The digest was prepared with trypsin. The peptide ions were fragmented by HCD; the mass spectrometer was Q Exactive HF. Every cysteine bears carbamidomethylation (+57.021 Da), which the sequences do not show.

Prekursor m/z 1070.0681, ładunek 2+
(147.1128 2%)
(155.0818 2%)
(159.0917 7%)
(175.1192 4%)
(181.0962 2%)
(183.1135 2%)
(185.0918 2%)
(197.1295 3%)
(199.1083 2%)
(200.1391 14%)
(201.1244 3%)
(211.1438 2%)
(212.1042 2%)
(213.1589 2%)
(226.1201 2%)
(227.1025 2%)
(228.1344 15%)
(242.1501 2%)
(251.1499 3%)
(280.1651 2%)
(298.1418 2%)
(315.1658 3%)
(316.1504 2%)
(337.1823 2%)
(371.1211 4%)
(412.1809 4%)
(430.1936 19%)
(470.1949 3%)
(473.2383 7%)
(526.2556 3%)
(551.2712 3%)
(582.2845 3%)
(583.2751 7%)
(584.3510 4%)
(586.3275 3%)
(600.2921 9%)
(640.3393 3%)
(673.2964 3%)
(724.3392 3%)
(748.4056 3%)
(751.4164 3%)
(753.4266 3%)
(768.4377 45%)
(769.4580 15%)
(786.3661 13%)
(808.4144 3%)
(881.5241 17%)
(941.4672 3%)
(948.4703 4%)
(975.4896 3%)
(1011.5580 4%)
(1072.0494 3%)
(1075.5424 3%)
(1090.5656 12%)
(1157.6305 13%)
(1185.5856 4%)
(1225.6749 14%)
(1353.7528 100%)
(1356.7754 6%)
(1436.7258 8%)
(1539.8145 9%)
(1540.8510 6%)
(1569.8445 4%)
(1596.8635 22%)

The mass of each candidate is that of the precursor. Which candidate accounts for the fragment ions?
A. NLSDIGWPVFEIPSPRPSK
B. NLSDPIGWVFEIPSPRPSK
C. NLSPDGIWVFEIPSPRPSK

Choice A, NLSDIGWPVFEIPSPRPSK. Matched b and y fragment ions: 12 for A, 9 for B and 7 for C.

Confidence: secure
Assigned peaks: 147.11 -> y1 | 584.35 -> y5 | 768.44 -> y7 | 881.52 -> y8 | 1157.63 -> y10 | 1353.75 -> y12 | 1539.81 -> y13 | 1596.86 -> y14 | 228.13 -> b2 | 315.17 -> b3 | 430.19 -> b4 | 600.29 -> b6 | 751.42 -> y7-17 | 298.14 -> b3-17 | 412.18 -> b4-18 | 526.26 -> b5-17 | 582.28 -> b6-18 | 583.28 -> b6-17 | 200.14 -> a2 | 183.11 -> LS-18 internal | 185.09 -> PS internal | 197.13 -> PV internal | 201.12 -> LS internal | 211.14 -> IP internal | 316.15 -> LSD internal | 473.24 -> PVFE internal | 586.33 -> PVFEI internal | 159.09 -> imm(W)